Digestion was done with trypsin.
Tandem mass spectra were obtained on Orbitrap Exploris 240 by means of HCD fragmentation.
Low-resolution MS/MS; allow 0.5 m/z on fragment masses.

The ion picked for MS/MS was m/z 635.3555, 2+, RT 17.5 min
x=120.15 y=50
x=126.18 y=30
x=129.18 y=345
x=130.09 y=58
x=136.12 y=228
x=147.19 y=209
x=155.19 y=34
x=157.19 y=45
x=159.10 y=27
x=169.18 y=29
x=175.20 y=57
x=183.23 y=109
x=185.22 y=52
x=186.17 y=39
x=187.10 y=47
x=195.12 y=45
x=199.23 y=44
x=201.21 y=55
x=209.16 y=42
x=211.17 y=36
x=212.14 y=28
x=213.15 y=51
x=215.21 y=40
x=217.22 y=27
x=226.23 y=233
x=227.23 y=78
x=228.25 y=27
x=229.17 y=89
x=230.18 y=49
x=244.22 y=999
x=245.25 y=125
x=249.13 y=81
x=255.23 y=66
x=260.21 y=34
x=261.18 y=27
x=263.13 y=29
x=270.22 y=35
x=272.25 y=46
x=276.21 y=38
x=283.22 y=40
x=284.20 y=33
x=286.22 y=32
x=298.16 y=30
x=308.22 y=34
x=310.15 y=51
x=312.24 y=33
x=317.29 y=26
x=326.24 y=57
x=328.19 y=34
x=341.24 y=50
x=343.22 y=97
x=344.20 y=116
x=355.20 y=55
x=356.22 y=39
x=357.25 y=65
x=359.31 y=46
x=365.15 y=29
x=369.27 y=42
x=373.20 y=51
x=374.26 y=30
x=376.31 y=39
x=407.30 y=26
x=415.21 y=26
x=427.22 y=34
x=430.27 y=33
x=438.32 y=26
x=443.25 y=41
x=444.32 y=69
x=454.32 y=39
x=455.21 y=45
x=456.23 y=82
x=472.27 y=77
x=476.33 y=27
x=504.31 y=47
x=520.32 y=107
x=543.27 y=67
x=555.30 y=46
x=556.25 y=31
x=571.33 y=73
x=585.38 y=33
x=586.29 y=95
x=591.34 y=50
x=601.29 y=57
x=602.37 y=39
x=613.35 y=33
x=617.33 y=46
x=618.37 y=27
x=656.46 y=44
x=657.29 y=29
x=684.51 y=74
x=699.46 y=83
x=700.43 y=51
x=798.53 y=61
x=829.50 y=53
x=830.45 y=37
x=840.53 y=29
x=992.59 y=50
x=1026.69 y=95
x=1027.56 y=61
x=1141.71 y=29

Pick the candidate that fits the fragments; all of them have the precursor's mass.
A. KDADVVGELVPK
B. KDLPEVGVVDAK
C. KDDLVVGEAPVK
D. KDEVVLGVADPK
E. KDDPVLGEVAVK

Answer: D
Match counts for b and y ions: 11 for A, 9 for B, 12 for C, 15 for D and 12 for E.

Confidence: 99%
Marked peaks: y1-H2O+ 129.18, y1+ 147.19, y2-H2O+ or b2-H2O+ 226.23, y2+ or b2+ 244.22, b3-H2O+ 355.20, y3+ 359.31, b3+ 373.20, y4+ 430.27, a4+ 444.32, b4-H2O+ 454.32, b4-NH3+ 455.21, b9++ 456.23, b4+ 472.27, b5+ 571.33, y6+ 586.29, b6+ 684.51, y7+ 699.46, y8+ 798.53, b8+ 840.53, y10+ or b10+ 1026.69, y11+ 1141.71